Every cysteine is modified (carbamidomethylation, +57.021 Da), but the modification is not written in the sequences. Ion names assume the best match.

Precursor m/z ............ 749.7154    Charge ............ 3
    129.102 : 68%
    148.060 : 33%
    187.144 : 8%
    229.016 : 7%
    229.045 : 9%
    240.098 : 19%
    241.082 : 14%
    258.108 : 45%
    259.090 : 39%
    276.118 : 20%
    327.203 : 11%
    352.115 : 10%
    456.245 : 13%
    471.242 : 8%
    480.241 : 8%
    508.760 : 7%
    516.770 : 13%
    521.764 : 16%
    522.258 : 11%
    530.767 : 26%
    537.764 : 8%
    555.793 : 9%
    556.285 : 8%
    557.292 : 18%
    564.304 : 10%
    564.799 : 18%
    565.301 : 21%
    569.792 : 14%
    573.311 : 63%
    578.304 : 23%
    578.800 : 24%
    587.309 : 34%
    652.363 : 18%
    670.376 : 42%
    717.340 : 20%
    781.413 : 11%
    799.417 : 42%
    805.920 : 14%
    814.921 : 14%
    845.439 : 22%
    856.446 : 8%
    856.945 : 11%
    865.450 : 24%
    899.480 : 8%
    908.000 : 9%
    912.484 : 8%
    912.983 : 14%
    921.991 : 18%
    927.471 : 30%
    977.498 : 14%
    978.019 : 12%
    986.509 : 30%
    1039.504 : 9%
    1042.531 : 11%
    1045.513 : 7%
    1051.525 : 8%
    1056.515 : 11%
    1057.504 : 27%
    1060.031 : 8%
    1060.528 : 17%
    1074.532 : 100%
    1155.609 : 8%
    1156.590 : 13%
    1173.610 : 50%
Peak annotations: {"148.060": "y1 +E", "276.118": "y2 +Q", "1074.532": "y9", "537.764": "y9^2+", "1060.031": "y18^2+", "717.340": "b6", "845.439": "b7 +K", "480.241": "b8^2+ +N", "1060.528": "b9 +T", "530.767": "b9^2+", "1173.610": "b10 +L", "587.309": "b10^2+", "814.921": "b14^2+", "865.450": "b15^2+ +T", "921.991": "b16^2+ +I", "986.509": "b17^2+ +E", "258.108": "y2-18", "259.090": "y2-17", "1056.515": "y9-18", "1057.504": "y9-17", "471.242": "b8-18^2+", "521.764": "b9-18^2+", "522.258": "b9-17^2+", "1155.609": "b10-18", "1156.590": "b10-17", "578.304": "b10-18^2+", "578.800": "b10-17^2+", "805.920": "b14-18^2+", "856.446": "b15-18^2+", "856.945": "b15-17^2+", "912.983": "b16-18^2+", "977.498": "b17-18^2+", "327.203": "int. PTK", "456.245": "int. PTKE", "557.292": "int. PTKET", "670.376": "int. PTKETI"}
Best candidate: KTETQEKNTLPTKETIEQE 99%
PTMs: none
Chemical formula: C94H159N25O38
Calculated monoisotopic mass: 2246.1278 Da
Share of listed intensity explained: 63%
Backbone bonds with an ion: 11 of 18
Protein: Thymosin beta-10 (TMSB10, P63313)
Protein's organism: Homo sapiens
Order not fixed by the main ion series: T2-E6, P11-E14

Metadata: The sample is from Homo sapiens. Recorded for this sample: material: frontal cortex; clinical group: Alzheimer's disease. Proteins were cut into peptides with Lys-N. Run on Orbitrap Eclipse, fragmented with HCD.